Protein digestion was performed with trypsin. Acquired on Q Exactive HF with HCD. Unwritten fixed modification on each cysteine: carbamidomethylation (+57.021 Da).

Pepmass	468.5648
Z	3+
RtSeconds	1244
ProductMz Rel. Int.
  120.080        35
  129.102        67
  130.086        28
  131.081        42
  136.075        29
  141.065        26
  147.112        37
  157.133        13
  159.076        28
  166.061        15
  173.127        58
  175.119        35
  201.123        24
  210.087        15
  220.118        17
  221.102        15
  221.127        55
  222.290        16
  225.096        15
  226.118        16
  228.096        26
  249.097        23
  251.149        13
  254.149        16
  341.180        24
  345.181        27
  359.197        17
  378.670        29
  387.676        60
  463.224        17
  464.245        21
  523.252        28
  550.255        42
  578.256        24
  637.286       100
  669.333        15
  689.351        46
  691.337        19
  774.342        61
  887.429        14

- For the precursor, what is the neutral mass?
  That works out to 1402.673 Da: (m/z − 1.00728) × 3.

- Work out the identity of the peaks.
  131.081 is a2; 141.065 is b2-H2O; 159.076 is b2; 173.127 is internal SL-CO; 175.119 is y1; 201.123 is internal SL; 225.096 is internal HS; 228.096 is b3-H2O; 251.149 is internal IH; 341.180 is b4-H2O; 378.670 is y8-H2O(2+); 387.676 is y8(2+); 463.224 is y5; 523.252 is y11(2+); 550.255 is y6; 637.286 is y7; 774.342 is y8; 887.429 is y9

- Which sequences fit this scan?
  GTSLSAIHSSGSSGR, probability 0.99

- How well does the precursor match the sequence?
  Computed m/z 468.5673, giving -5.3 ppm error.

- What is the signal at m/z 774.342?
  m/z 774.342 is labelled y8, which refers to the last 8 residues (HSSGSSGR), charge 1+.

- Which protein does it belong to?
  TP53-binding protein 1 (Tp53bp1, P70399), residues 1315 to 1329; it is shared, with other genes numbering 1.

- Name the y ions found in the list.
  y1, y5, y6, y7, y8, y9 and y11.